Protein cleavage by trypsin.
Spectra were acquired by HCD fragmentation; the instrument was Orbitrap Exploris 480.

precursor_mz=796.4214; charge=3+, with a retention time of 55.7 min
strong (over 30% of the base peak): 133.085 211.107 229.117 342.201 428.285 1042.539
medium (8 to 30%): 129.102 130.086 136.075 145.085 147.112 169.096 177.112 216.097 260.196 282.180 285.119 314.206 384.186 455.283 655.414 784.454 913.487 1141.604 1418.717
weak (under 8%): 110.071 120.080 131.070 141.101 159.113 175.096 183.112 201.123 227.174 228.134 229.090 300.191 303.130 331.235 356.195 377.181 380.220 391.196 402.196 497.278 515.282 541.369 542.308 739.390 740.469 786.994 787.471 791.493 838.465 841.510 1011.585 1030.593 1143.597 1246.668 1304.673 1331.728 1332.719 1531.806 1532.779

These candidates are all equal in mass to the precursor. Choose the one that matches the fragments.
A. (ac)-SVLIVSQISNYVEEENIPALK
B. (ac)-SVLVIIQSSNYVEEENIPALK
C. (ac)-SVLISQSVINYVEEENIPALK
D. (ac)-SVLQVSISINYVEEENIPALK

C
Looking at matched b and y ions, we get 16 for A, 15 for B, 18 for C and 16 for D.

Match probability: 0.99
Assigned peaks:
- 129.102: y1-H2O
- 130.086: y1-NH3
- 136.075: Imm-Y
- 141.101: int(PA-CO)
- 147.112: y1
- 169.096: int(PA)
- 201.123: a2
- 211.107: b2-H2O
- 216.097: int(SQ)
- 227.174: int(LI)
- 228.134: int(IN)
- 229.117: b2
- 260.196: y2
- 282.180: int(IPA)
- 285.119: int(SQS-H2O)
- 300.191: int(SVI)
- 303.130: int(SQS)
- 314.206: a3
- 331.235: y3
- 342.201: b3
- 377.181: int(NYV)
- 391.196: int(INY)
- 402.196: int(SQSV)
- 428.285: y4
- 455.283: b4
- 541.369: y5
- 542.308: b5
- 655.414: y6
- 739.390: b7-H2O
- 784.454: y7
- 838.465: b8-H2O
- 913.487: y8
- 1042.539: y9
- 1141.604: y10
- 1246.668: b11
- 1304.673: y11
- 1418.717: y12
- 1531.806: y13